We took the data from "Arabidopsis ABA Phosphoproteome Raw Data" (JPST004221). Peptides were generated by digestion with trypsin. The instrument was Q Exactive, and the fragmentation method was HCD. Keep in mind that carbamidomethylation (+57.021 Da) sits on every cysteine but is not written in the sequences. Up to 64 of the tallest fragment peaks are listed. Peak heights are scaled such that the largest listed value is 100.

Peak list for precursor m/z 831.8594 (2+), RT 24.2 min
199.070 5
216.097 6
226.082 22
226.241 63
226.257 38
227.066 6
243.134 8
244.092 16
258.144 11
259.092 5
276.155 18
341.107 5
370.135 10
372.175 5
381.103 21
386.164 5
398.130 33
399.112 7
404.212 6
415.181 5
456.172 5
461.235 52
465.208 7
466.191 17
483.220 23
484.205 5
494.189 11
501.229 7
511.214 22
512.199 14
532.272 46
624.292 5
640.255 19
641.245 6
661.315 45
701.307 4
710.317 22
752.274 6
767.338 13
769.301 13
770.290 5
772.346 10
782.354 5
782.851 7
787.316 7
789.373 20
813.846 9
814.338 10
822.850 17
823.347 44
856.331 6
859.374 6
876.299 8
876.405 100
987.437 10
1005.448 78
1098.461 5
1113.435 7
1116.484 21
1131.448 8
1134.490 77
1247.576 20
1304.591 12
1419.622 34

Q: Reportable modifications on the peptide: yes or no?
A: Yes; deamidation on N3.

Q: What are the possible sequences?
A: ENN[+0.9840]GLEESQEAGQEK
Estimated probability: 99%

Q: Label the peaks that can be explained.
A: 876.405 [y8]; 1005.448 [y9]; 1134.490 [y10]; 461.235 [y4]; 532.272 [y5]; 661.315 [y6]; 823.347 [p-NH3^2+]; 1419.622 [y13]; 398.130 [b4-H2O]; 226.082 [b2-H2O]; 511.214 [b5-H2O]; 710.317 [y13^2+]; 1116.484 [y10-H2O]; 789.373 [y7]; 1247.576 [y11]; 640.255 [b6-H2O]; 276.155 [y2]; 822.850 [p-H2O^2+]; 244.092 [b2]; 512.199 [b5-NH3]; 769.301 [b7-H2O]; 767.338 [y14^2+]; 1304.591 [y12]; 258.144 [y2-H2O]; 772.346 [y7-NH3]; 987.437 [y9-H2O]; 243.134 [LE internal]; 1131.448 [b10]; 1113.435 [b10-H2O]; 399.112 [b4-NH3]; 787.316 [b7]; 216.097 [a2]; 641.245 [b6-NH3]; 404.212 [y3]; 227.066 [b2-NH3]; 859.374 [y8-NH3]; 856.331 [b8-H2O]; 624.292 [y11^2+]; 415.181 [N[+0.9840]GLE internal]; 341.107 [b3-H2O]; 386.164 [QEAG internal]; 259.092 [EE internal]; 372.175 [LEE internal]; 770.290 [b7-NH3]; 701.307 [y13-H2O^2+]

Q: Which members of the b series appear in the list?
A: b2, b7 and b10.